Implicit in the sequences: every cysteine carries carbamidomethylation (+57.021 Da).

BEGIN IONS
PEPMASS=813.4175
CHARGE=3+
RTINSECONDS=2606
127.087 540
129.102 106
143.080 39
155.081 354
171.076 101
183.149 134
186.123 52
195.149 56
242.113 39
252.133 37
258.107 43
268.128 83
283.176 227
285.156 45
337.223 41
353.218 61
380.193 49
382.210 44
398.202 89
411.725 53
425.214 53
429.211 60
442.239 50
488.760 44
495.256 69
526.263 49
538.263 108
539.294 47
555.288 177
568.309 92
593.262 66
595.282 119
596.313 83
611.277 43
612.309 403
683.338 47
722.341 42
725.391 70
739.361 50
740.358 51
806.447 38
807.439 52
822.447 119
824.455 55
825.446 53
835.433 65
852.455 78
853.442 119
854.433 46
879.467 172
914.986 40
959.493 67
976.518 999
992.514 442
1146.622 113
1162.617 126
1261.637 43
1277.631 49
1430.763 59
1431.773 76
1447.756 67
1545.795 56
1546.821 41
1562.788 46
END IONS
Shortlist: {"GPP[+15.9949]GSAGAPGKDGLNGLPGPIGP[+15.9949]P[+15.9949]GPR": 0.60}
Measured neutral mass: 2437.231 Da
Fragment matches: a2 (127.087), int P[+15.9949]G-CO (143.080), b2 (155.081), int P[+15.9949]G (171.076), int GK (186.123), int PGP (252.133), int P[+15.9949]GS (258.107), b3 (268.128), int PGK (283.176), int GLN (285.156), int NGLP (382.210), int PGKD (398.202), y8^2 (411.725), y4-NH3 (425.214), y4 (442.239), y10^2 (488.760), y5-NH3 (538.263), y5 (555.288), int PGKDGL (568.309), b8-H2O (593.262), y6-NH3 (595.282), b8 (611.277), y6 (612.309), y7 (725.391), y8 (822.447), y9 (879.467), y10-NH3 (959.493), y10 (976.518), y12 (1146.622), y15 (1430.763), y15+i (1431.773), y16 (1545.795)

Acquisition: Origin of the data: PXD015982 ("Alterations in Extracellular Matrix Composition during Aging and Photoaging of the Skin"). In terms of species, the sample is from Homo sapiens. The protease here was trypsin. Spectra from LTQ Orbitrap Velos.